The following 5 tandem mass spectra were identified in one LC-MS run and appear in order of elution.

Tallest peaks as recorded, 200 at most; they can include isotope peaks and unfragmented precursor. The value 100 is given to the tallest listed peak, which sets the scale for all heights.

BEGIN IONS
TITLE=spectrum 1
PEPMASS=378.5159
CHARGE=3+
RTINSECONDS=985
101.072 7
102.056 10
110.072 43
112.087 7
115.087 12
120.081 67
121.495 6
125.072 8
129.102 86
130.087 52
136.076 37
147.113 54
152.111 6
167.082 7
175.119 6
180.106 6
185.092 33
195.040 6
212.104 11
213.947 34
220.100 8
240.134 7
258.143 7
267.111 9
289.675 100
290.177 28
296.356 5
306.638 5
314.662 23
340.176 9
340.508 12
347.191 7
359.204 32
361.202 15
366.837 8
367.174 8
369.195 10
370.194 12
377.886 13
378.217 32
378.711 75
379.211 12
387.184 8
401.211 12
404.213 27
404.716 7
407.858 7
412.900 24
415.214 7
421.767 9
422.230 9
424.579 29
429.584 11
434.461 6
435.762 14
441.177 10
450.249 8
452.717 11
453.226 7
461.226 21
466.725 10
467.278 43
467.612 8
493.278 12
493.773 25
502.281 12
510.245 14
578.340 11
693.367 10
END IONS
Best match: DPNNDFRQK
Confidence: 0.98
Not ruled out: none found
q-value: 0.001
Organism: Mus musculus
Fragment assignments:
* 147.11 = y_1
* 578.34 = y_4
* 289.68 = y_4 2+
* 693.37 = y_5
* 347.19 = y_5 2+
* 404.21 = y_6 2+
* 461.23 = y_7 2+
* 340.18 = y_8 3+
* 441.18 = b_4
* 129.10 = y_1-H2O
* 130.09 = y_1-NH3
* 258.14 = y_2-NH3
* 452.72 = y_7-NH3 2+
* 185.09 = a_2
* 101.07 = immonium Q
* 112.09 = immonium R-NH3
* 120.08 = immonium F
* 290.18 = y_4 2+ M+1
* 404.72 = y_6 2+ M+1

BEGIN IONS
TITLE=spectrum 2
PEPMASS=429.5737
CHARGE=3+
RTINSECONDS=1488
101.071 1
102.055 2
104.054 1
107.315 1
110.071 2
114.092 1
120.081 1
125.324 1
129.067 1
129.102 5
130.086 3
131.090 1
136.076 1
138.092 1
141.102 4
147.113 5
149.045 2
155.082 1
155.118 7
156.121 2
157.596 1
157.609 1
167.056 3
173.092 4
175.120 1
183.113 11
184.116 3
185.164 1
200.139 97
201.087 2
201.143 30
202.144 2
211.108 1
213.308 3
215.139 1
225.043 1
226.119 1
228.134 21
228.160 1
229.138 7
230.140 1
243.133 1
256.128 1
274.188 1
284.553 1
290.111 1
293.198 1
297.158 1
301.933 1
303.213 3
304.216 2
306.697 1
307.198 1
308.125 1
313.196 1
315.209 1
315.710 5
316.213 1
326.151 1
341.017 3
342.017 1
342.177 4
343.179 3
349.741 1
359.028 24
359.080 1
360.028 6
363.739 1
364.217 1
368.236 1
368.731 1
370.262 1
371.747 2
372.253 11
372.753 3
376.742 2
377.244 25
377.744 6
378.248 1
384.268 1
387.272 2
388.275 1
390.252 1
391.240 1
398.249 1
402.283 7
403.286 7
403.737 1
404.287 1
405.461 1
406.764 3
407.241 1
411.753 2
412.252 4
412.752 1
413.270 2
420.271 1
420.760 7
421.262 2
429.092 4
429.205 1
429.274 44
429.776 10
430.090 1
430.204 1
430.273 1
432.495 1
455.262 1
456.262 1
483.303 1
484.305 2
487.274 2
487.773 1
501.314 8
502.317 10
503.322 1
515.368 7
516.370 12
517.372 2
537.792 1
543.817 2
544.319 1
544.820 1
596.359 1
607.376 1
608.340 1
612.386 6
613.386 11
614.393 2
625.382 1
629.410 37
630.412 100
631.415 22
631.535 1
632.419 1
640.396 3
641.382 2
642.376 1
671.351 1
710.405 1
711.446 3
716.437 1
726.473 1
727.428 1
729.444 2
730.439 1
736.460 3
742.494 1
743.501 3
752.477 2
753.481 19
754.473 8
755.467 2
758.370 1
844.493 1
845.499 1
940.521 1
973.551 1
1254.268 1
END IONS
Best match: AEIEQSQRVVK
Confidence: 0.90
Not ruled out: none found
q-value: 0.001
Organism: Mus musculus
Fragment assignments:
* 147.11 = y_1
* 629.41 = y_5
* 315.21 = y_5 2+
* 716.44 = y_6
* 844.49 = y_7
* 973.55 = y_8
* 487.27 = y_8 2+
* 543.82 = y_9 2+
* 608.34 = y_10 2+
* 201.09 = b_2
* 129.10 = y_1-H2O
* 130.09 = y_1-NH3
* 612.39 = y_5-NH3
* 306.70 = y_5-NH3 2+
* 173.09 = a_2
* 101.07 = immonium Q
* 102.06 = immonium E
* 131.09 = y_1-NH3 M+1
* 487.77 = y_8 2+ M+1
* 544.32 = y_9 2+ M+1
* 544.82 = y_9 2+ M+2
* 845.50 = y_7 M+1

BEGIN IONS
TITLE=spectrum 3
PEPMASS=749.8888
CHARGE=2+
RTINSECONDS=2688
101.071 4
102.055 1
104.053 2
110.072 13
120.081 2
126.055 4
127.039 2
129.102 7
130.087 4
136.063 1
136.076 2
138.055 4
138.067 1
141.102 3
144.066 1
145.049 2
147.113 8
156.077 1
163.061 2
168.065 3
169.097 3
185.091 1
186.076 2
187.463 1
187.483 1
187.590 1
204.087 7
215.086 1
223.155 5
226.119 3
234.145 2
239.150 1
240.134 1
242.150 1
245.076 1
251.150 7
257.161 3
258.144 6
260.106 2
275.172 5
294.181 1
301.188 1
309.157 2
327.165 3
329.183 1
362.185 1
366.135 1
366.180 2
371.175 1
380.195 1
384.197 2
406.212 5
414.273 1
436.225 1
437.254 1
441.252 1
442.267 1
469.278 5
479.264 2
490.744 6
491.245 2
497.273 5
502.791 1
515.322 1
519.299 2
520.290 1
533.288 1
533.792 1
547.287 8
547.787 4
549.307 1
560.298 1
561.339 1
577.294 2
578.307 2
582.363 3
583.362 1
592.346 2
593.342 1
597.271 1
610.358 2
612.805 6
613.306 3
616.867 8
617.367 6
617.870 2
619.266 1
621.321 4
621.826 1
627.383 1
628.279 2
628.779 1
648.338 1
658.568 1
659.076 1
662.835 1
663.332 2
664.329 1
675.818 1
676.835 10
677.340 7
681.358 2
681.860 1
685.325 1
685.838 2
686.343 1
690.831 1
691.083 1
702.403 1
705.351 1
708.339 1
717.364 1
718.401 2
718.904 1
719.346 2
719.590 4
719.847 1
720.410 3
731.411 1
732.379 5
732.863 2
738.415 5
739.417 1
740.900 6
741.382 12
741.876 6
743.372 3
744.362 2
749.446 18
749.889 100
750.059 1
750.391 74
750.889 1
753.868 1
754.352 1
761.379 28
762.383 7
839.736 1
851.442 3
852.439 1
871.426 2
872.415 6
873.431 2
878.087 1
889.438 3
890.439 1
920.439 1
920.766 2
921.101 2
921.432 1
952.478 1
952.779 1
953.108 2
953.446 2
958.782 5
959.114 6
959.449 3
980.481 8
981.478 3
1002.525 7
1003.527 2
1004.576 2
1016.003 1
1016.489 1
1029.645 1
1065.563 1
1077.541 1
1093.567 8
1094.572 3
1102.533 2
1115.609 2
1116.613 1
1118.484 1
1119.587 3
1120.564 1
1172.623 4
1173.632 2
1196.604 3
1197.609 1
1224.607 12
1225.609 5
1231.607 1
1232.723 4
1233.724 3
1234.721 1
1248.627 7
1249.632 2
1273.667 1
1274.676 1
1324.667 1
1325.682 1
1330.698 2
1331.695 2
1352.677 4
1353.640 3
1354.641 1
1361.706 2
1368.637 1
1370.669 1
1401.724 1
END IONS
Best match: HLESRVEEIMQK
Confidence: 0.99
Not ruled out: none found
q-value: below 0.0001
Organism: Mus musculus
Fragment assignments:
* 147.11 = y_1
* 275.17 = y_2
* 406.21 = y_3
* 519.30 = y_4
* 648.34 = y_5
* 1119.59 = y_9
* 560.30 = y_9 2+
* 1248.63 = y_10
* 1361.71 = y_11
* 681.36 = y_11 2+
* 251.15 = b_2
* 380.20 = b_3
* 851.44 = b_7
* 980.48 = b_8
* 490.74 = b_8 2+
* 1093.57 = b_9
* 547.29 = b_9 2+
* 1224.61 = b_10
* 612.81 = b_10 2+
* 1352.68 = b_11
* 676.84 = b_11 2+
* 129.10 = y_1-H2O
* 130.09 = y_1-NH3
* 257.16 = y_2-H2O
* 258.14 = y_2-NH3
* 1231.61 = y_10-NH3
* 362.19 = b_3-H2O
* 223.16 = a_2
* 1065.56 = a_9
* 1196.60 = a_10
* 1324.67 = a_11
* 741.38 = p-NH3 2+
* 749.89 = p 2+
* 101.07 = immonium Q
* 102.06 = immonium E
* 104.05 = immonium M
* 110.07 = immonium H
* 491.25 = b_8 2+ M+1
* 547.79 = b_9 2+ M+1
* 613.31 = b_10 2+ M+1
* 677.34 = b_11 2+ M+1
* 681.86 = y_11 2+ M+1
* 750.39 = p 2+ M+1
* 750.89 = p 2+ M+2
* 852.44 = b_7 M+1
* 981.48 = b_8 M+1
* 1094.57 = b_9 M+1
* 1197.61 = a_10 M+1
* 1225.61 = b_10 M+1
* 1249.63 = y_10 M+1
* 1325.68 = a_11 M+1

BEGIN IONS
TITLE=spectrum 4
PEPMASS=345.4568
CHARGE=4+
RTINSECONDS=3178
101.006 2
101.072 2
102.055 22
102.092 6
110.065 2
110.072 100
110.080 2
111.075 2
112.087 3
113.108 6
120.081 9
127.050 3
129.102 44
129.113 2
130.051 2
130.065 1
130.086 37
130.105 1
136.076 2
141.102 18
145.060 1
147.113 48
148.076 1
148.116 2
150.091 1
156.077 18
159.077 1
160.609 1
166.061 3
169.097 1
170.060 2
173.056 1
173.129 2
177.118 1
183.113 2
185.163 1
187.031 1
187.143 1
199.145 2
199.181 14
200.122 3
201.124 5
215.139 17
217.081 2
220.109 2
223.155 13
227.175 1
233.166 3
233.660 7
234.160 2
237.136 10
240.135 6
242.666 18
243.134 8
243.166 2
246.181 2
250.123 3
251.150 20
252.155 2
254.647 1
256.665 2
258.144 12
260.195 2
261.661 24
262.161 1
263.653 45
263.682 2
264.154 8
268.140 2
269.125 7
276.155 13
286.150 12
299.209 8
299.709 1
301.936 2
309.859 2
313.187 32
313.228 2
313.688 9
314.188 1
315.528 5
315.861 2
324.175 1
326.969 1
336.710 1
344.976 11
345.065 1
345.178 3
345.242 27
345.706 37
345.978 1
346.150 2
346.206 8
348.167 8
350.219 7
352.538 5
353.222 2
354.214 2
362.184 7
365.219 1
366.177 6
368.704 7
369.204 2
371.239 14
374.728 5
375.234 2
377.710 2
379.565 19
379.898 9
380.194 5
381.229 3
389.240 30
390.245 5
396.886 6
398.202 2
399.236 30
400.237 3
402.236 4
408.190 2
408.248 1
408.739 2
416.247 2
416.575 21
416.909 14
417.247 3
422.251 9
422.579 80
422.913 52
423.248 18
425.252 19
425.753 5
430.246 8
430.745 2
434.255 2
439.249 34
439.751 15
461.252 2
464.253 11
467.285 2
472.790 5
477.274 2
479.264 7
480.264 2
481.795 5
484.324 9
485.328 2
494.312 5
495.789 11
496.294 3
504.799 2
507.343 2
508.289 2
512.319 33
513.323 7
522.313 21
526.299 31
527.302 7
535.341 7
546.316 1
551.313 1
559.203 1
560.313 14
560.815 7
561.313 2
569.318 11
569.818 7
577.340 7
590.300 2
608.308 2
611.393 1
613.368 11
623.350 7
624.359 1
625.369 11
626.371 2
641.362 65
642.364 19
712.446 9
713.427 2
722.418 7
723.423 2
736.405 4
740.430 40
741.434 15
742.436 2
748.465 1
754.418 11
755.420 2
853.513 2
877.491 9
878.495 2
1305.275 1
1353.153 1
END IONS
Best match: LERIIEVHIEK
Confidence: 0.99
Not ruled out: none found
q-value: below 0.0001
Organism: Mus musculus
Fragment assignments:
* 147.11 = y_1
* 276.16 = y_2
* 389.24 = y_3
* 526.30 = y_4
* 263.65 = y_4 2+
* 625.37 = y_5
* 313.19 = y_5 2+
* 754.42 = y_6
* 377.71 = y_6 2+
* 434.26 = y_7 2+
* 379.57 = y_9 3+
* 422.58 = y_10 3+
* 243.13 = b_2
* 399.24 = b_3
* 200.12 = b_3 2+
* 512.32 = b_4
* 256.67 = b_4 2+
* 853.51 = b_7
* 495.79 = b_8 2+
* 129.10 = y_1-H2O
* 130.09 = y_1-NH3
* 258.14 = y_2-H2O
* 508.29 = y_4-H2O
* 254.65 = y_4-H2O 2+
* 736.41 = y_6-H2O
* 368.70 = y_6-H2O 2+
* 381.23 = b_3-H2O
* 494.31 = b_4-H2O
* 215.14 = a_2
* 371.24 = a_3
* 484.32 = a_4
* 199.18 = internal-II-CO
* 223.16 = internal-HI-CO
* 227.18 = internal-II
* 237.14 = internal-VH
* 251.15 = internal-HI
* 268.14 = internal-ER-H2O
* 286.15 = internal-ER
* 348.17 = internal-EVH-H2O
* 350.22 = internal-VHI
* 362.18 = internal-HIE-H2O
* 366.18 = internal-EVH
* 380.19 = internal-HIE
* 479.26 = internal-IEVH
* 102.06 = immonium E
* 110.07 = immonium H
* 112.09 = immonium R-NH3
* 129.11 = immonium R
* 111.08 = immonium H M+1
* 148.12 = y_1 M+1
* 252.16 = internal-HI M+1
* 264.15 = y_4 2+ M+1
* 313.69 = y_5 2+ M+1
* 314.19 = y_5 2+ M+2
* 369.20 = y_6-H2O 2+ M+1
* 379.90 = y_9 3+ M+1
* 390.25 = y_3 M+1
* 400.24 = b_3 M+1
* 422.91 = y_10 3+ M+1
* 423.25 = y_10 3+ M+2
* 480.26 = internal-IEVH M+1
* 485.33 = a_4 M+1
* 496.29 = b_8 2+ M+1
* 513.32 = b_4 M+1
* 527.30 = y_4 M+1
* 626.37 = y_5 M+1
* 755.42 = y_6 M+1

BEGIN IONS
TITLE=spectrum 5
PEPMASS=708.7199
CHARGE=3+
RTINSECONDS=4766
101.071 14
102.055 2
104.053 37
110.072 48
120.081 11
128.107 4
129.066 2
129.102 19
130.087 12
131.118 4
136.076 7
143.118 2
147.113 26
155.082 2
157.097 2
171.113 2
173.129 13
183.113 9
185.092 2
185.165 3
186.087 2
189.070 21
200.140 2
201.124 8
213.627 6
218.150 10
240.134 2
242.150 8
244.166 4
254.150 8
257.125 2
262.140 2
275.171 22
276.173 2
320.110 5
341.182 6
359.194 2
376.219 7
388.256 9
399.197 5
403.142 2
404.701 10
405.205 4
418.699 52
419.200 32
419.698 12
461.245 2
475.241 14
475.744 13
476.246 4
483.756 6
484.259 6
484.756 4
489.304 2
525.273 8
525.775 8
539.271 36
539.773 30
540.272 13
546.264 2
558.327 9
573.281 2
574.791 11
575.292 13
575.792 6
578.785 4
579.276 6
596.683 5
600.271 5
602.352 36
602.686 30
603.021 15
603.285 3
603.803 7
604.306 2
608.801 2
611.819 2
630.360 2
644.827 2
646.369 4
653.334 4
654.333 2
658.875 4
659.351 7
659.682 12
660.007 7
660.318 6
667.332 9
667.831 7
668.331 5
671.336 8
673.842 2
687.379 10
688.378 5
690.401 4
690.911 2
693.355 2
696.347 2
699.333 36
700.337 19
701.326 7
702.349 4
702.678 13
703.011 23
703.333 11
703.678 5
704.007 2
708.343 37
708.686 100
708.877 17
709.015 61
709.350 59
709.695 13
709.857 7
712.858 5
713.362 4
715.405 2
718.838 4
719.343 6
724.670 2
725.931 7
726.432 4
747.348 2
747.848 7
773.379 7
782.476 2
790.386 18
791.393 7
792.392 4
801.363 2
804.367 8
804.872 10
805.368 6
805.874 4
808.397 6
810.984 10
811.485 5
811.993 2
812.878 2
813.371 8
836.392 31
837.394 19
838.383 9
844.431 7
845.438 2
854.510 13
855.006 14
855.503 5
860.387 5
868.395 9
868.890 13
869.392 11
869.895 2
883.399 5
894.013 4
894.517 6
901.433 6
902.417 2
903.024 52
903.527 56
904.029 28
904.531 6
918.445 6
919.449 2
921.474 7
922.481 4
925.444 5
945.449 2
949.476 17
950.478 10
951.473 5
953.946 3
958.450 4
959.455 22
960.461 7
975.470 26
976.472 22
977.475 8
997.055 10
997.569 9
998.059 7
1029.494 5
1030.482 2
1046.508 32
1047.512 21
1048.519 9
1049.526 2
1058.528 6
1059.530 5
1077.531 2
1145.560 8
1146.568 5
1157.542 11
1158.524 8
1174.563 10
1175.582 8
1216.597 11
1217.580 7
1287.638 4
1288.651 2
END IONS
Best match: MGMPSGLAHRIAAQTLLGTAK
Confidence: 0.99
Not ruled out: none found
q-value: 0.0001
Organism: Mus musculus
Fragment assignments:
* 147.11 = y_1
* 218.15 = y_2
* 376.22 = y_4
* 489.30 = y_5
* 725.93 = y_14 2+
* 782.48 = y_15 2+
* 810.98 = y_16 2+
* 903.02 = y_18 2+
* 602.35 = y_18 3+
* 997.06 = y_20 2+
* 189.07 = b_2
* 320.11 = b_3
* 611.82 = b_12 2+
* 129.10 = y_1-H2O
* 130.09 = y_1-NH3
* 200.14 = y_2-H2O
* 201.12 = y_2-NH3
* 359.19 = y_4-NH3
* 894.01 = y_18-H2O 2+
* 894.52 = y_18-NH3 2+
* 242.15 = internal-GLA
* 101.07 = immonium Q
* 104.05 = immonium M
* 110.07 = immonium H
* 602.69 = y_18 3+ M+1
* 603.02 = y_18 3+ M+2
* 726.43 = y_14 2+ M+1
* 811.49 = y_16 2+ M+1
* 811.99 = y_16 2+ M+2
* 903.53 = y_18 2+ M+1
* 904.03 = y_18 2+ M+2
* 904.53 = y_18 2+ M+3

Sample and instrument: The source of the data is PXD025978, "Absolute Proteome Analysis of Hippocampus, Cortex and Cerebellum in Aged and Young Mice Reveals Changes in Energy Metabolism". The sample under study is from Mus musculus. Protein cleavage by trypsin. Setup: Q Exactive HF, HCD.